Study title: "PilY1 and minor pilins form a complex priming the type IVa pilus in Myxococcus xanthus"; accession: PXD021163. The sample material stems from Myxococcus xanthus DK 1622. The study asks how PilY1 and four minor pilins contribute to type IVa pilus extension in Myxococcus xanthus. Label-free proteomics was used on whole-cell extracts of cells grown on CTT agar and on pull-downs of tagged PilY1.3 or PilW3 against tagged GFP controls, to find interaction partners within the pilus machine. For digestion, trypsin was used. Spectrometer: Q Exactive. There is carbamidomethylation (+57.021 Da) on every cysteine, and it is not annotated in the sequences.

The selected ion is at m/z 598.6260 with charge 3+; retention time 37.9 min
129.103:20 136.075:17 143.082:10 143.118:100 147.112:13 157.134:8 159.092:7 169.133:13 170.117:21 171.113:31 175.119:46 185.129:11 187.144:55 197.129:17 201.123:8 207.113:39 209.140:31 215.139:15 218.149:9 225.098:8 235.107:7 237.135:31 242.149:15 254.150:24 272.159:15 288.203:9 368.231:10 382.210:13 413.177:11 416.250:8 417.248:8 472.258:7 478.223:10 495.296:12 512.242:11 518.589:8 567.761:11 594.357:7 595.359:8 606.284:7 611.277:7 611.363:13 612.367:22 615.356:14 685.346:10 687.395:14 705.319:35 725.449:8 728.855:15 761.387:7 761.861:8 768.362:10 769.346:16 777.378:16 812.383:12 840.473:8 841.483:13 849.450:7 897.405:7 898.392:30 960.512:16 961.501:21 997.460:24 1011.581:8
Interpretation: GITISTSHVEYQTSN[+0.9840]R [0.98]
Modifications: deamidation on N15
Precursor mass error: -1.7 ppm
Share of listed intensity explained: 38%
Precursor neutral mass: 1792.856 Da
Order not shown by the fragments: G1-I2, S5-T6, T13-N15
Ions assigned:
175.119  y1
478.223  y4
606.284  y5
769.346  y6
898.392  y7
997.460  y8
567.761  y9(2+)
611.277  y10(2+)
705.319  y12(2+)
761.861  y13(2+)
812.383  y14(2+)
171.113  b2
272.159  b3
254.150  b3-18
143.118  a2
413.177  internal STSH
136.075  Imm-Y